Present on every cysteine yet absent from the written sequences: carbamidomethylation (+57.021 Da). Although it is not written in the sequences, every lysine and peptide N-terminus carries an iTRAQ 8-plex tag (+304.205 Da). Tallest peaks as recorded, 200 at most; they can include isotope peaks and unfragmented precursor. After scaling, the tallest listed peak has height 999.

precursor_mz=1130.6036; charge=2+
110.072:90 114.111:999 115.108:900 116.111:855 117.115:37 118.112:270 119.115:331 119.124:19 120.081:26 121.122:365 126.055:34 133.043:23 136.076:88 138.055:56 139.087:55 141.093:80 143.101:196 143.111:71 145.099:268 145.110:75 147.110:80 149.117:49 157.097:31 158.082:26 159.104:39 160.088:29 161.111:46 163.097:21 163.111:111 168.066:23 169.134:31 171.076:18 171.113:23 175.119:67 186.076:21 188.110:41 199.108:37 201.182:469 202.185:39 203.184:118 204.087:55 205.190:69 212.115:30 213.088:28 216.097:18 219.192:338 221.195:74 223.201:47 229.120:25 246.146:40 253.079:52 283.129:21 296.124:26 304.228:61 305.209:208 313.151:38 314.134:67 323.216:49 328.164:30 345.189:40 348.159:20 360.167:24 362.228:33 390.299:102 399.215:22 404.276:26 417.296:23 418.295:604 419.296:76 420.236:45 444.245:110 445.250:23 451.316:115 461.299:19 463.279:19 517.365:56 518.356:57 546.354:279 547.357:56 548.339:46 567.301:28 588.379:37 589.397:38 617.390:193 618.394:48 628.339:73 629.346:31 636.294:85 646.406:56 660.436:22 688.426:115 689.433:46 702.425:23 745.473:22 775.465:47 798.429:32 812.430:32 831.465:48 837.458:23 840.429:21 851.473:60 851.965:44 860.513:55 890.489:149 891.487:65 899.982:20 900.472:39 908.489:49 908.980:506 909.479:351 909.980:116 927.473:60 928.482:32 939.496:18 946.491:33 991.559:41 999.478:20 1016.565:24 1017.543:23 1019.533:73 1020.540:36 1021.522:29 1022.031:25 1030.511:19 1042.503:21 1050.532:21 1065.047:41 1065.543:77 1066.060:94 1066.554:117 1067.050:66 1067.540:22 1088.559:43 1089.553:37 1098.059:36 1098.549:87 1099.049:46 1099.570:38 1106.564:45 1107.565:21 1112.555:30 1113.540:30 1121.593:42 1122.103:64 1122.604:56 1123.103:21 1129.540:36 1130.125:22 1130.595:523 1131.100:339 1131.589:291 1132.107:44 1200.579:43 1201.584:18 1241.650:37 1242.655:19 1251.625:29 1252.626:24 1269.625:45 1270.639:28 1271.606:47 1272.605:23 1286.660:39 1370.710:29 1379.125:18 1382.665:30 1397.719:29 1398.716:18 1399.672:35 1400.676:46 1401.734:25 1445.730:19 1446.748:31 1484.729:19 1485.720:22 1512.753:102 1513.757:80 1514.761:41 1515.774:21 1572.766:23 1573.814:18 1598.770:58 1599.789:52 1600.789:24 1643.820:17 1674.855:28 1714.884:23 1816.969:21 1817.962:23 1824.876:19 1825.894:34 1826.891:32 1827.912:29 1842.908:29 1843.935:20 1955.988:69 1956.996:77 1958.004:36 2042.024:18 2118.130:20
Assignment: LQAASDESYKDPTNL, 99%
Modifications: only the fixed ones
Chemical formula: C84[13C]14H158N24[15N]2O34
Calculated monoisotopic mass: 2259.1844 Da
Error: +3.6 ppm
Backbone bonds with an ion: 13 of 14
Neutral mass: 2259.193 Da
Cleavage: one end was not made by the enzyme
Residues the ladder does not order: P12-T13
Fragment ions: tag reporter 114.111, tag reporter 115.108, tag reporter 116.111, tag reporter 117.115, tag reporter 118.112, tag reporter 119.115, tag reporter 121.122, Imm-Y 136.076, y2-NH3 229.120, y2 246.146, int DPT-H2O 296.124, int PTN 313.151, int DPT 314.134, a1 390.299, b1 418.295, b1 13C 419.296, y4 444.245, y4 13C 445.250, a2 518.356, b2 546.354, b2 13C 547.357, a3 589.397, b3 617.390, b3 13C 618.394, a4 660.436, b4 688.426, b4 13C 689.433, b5 775.465, int SYKD 798.429, b10++ 851.473, b6 890.489, b6 13C 891.487, b11-H2O++ 899.982, b11-NH3++ 900.472, b11++ 908.980, b11++ 13C 909.479, b11++ 13C2 909.980, y6 991.559, b7 1019.533, b7 13C 1020.540, b14++ 1065.047, b14++ 13C 1065.543, b8-H2O 1088.559, b8 1106.564, b8 13C 1107.565, precursor-H2O++ 1121.593, precursor-NH3++ 1122.103, precursor-NH3++ 13C 1122.604, precursor-NH3++ 13C2 1123.103, precursor++ 1130.595, precursor++ 13C 1131.100, y8 1241.650, y8 13C 1242.655, b9-H2O 1251.625, b9-H2O 13C 1252.626, b9 1269.625, b9 13C 1270.639, y9 1370.710, y10 1485.720, y11 1572.766, y12 1643.820, b11 1816.969, b11 13C 1817.962, y14-H2O 1824.876, y14-NH3 1825.894, y14-NH3 13C 1826.891, y14 1842.908

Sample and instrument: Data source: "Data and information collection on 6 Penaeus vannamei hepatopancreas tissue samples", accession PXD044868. The sample derives from Penaeus vannamei. Sample conditions: material: hepatopancreas; treatment: white spot syndrome virus infection; time: 12 h post infection. Digestion protease: trypsin. MS/MS acquired on Q Exactive HF.